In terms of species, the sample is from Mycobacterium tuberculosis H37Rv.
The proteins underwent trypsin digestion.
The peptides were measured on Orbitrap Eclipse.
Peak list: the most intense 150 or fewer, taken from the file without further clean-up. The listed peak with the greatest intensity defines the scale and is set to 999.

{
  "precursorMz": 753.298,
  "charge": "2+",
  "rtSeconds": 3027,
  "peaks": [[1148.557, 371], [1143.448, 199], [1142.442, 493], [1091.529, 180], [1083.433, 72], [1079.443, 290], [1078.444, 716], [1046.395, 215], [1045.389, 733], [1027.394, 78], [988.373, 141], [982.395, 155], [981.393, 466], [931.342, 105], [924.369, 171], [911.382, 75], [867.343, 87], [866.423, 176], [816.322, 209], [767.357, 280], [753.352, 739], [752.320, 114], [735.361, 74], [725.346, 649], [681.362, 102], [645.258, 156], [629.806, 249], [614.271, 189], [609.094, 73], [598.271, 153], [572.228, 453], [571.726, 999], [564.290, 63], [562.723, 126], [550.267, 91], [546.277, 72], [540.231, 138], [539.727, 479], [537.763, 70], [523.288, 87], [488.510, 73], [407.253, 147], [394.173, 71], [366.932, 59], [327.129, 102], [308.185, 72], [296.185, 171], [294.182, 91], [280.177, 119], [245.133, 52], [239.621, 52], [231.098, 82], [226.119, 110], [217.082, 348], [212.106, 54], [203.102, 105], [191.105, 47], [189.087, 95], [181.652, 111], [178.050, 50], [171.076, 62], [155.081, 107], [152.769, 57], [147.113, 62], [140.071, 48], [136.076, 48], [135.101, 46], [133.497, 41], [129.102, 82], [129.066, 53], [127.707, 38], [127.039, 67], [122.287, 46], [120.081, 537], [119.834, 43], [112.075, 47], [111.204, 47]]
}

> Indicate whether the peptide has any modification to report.
The answer is yes: oxidation on M11.

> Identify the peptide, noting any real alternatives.
TDFPGGDSDEM[Oxidation]YR
Confidence in the match: 0.99
Runners-up: nothing close

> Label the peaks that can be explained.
[(816.322, "y6"), (931.342, "y7"), (988.373, "y8"), (1045.389, "y9"), (1142.442, "y10"), (571.726, "y10(2+)"), (645.258, "y11(2+)"), (217.082, "b2"), (752.320, "y6-CH4SO"), (867.343, "y7-CH4SO"), (924.369, "y8-CH4SO"), (981.393, "y9-CH4SO"), (1078.444, "y10-CH4SO"), (539.727, "y10-CH4SO(2+)"), (562.723, "y10-H2O(2+)"), (189.087, "a2"), (327.129, "internal-PGGD"), (120.081, "F immonium"), (136.076, "Y immonium"), (540.231, "y10-CH4SO(2+)+i"), (572.228, "y10(2+)+i"), (982.395, "y9-CH4SO+i"), (1046.395, "y9+i"), (1079.443, "y10-CH4SO+i"), (1143.448, "y10+i")]

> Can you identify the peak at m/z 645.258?
m/z: 645.258 | Ion: y11(2+) | Description: the last 11 residues (FPGGDSDEMYR), charge 2+

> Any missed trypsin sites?
Zero.